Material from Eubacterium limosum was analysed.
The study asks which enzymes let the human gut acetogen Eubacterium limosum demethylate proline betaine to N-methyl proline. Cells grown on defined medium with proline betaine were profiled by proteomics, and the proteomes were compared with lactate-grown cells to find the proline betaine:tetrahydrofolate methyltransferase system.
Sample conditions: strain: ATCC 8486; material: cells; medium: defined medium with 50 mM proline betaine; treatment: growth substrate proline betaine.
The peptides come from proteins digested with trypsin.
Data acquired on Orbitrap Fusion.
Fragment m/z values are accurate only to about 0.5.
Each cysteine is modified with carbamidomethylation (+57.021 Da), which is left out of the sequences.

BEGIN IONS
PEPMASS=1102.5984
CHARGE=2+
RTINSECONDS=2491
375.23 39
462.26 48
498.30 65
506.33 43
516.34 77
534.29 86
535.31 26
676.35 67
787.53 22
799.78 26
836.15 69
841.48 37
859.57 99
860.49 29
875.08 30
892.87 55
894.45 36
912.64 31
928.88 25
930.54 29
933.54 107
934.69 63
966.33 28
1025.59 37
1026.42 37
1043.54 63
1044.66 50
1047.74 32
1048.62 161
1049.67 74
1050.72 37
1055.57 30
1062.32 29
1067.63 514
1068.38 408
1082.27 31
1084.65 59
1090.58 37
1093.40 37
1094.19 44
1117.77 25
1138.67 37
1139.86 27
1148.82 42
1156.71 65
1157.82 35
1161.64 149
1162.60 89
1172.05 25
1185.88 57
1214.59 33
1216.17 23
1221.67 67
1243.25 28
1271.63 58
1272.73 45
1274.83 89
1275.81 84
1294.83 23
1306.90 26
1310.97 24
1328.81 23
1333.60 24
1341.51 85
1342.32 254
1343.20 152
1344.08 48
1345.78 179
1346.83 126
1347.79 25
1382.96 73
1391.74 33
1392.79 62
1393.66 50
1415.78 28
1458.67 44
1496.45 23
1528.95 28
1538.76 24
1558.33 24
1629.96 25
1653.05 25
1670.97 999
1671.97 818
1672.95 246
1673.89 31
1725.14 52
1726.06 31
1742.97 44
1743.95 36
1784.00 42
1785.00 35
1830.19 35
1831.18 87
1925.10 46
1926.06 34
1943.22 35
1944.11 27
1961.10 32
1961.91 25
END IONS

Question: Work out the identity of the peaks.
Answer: 375.23 [y3 +MPK]; 462.26 [y4 +S]; 676.35 [y6 +TL]; 933.54 [y9 +GSL]; 1048.62 [y10 +D]; 1161.64 [y11 +L]; 1274.83 [y12 +I]; 1345.78 [y13 +A]; 787.53 [y15 2+ +DI]; 1670.97 [y16 +P]; 1784.00 [y17 +I]; 534.29 [b5]; 859.57 [b8 +PDI]; 930.54 [b9 +A]; 1043.54 [b10 +I]; 1156.71 [b11 +L]; 1271.63 [b12 +D]; 1415.78 [b14 +GS]; 1528.95 [b15 +L]; 1629.96 [b16 +T]; 1742.97 [b17 +L]; 1961.10 [b19 +SM]; 516.34 [b5-H2O]; 841.48 [b8-H2O]; 912.64 [b9-H2O]; 1025.59 [b10-H2O]; 1138.67 [b11-H2O]; 506.33 [a5]; 535.31 [b5 iso1]; 860.49 [b8 iso1]; 934.69 [y9 iso1]; 1044.66 [b10 iso1]; 1049.67 [y10 iso1]; 1139.86 [b11-H2O iso1]; 1157.82 [b11 iso1]; 1162.60 [y11 iso1]; 1272.73 [b12 iso1]; 1275.81 [y12 iso1]; 1346.83 [y13 iso1]; 1671.97 [y16 iso1]; 1743.95 [b17 iso1]; 1785.00 [y17 iso1]; 1961.91 [b19 iso1]

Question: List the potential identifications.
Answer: {"TTAFIPDIAILDGSLTLSMPK": "99%"}

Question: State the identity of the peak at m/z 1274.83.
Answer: The peak at m/z 1274.83 is y12: the last 12 residues (ILDGSLTLSMPK), charge 1+.

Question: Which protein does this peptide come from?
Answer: Alcohol dehydrogenase (B2M23_12405, A0AAC9QV87), residues 163 to 183 (other genes whose proteins hold it: 1).